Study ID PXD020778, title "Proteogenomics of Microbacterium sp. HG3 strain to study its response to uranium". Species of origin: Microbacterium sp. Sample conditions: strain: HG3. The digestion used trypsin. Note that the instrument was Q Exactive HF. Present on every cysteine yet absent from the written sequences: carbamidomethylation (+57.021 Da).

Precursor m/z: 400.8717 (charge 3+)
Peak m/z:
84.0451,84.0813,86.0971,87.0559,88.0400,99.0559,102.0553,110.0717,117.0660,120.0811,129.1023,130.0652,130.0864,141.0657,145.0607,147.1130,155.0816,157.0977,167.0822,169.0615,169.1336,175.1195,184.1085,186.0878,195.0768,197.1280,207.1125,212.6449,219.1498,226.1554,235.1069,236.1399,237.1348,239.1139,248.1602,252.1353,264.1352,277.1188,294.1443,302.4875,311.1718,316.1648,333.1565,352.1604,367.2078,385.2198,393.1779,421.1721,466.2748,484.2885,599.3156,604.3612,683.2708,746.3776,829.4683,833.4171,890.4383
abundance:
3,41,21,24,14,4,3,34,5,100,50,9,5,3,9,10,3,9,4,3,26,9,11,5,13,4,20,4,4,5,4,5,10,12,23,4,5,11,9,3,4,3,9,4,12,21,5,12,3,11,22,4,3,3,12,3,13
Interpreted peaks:
- y1+ +K, 147.1130
- y2+ +T, 248.1602
- y3+ +H, 385.2198
- y4+ +V, 484.2885
- y5+ +D, 599.3156
- y6+ +F, 746.3776
- y7+ +S, 833.4171
- y8+ +G, 890.4383
- b3+ +NPV, 311.1718
- y1-H2O+, 129.1023
- y1-NH3+, 130.0864
- y3-H2O+, 367.2078
- y4-H2O+, 466.2748
- b2-NH3+, 195.0768
- b3-NH3+, 294.1443
- a1+, 87.0559
- a2+, 184.1085
- int(GS-CO), 117.0660
- int(GS), 145.0607
- int(VG), 157.0977
- int(PV-CO), 169.1336
- int(PV), 197.1280
- int(SF-CO), 207.1125
- int(SF), 235.1069
- int(VH), 237.1348
- int(HT), 239.1139
- int(DVH), 352.1604
- imm(K-NH3), 84.0813
- imm(D), 88.0400
- imm(H), 110.0717
- imm(F), 120.0811
Possible peptides: {"NPVGSFDVHTK": "99%"}
Elemental formula: C53H81N15O17
Calculated mass: 1199.5935 Da
Precursor error: -0.2 ppm
Intensity explained: 77%
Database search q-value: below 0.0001
Neutral mass: 1199.593 Da